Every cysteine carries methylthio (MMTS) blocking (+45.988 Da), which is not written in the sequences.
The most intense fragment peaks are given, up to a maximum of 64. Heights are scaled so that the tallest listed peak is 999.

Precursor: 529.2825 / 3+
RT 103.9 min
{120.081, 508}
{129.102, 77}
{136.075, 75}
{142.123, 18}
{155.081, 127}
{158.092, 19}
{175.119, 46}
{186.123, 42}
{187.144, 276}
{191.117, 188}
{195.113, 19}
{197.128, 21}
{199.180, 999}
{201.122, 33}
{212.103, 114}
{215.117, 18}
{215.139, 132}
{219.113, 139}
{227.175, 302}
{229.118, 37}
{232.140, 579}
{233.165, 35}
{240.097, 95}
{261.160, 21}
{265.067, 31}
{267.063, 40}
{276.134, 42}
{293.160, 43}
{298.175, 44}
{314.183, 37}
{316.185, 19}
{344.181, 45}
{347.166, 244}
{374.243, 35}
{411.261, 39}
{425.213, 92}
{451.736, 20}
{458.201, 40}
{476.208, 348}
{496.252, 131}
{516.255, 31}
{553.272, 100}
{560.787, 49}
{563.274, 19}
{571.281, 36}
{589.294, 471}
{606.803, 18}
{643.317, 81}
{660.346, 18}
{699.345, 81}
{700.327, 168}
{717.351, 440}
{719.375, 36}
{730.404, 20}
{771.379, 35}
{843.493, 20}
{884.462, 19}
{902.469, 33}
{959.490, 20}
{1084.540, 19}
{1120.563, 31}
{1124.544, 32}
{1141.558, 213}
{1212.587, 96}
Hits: no peptide assigned
Observed mass: 1584.826 Da

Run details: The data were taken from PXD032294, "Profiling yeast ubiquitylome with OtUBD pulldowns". The sample was sourced from Saccharomyces cerevisiae. Sample conditions: material: whole cell lysate, affinity pulldown eluate; medium: YPD; time: mid-exponential phase. Digested with trypsin. For these measurements the instrument was Q Exactive.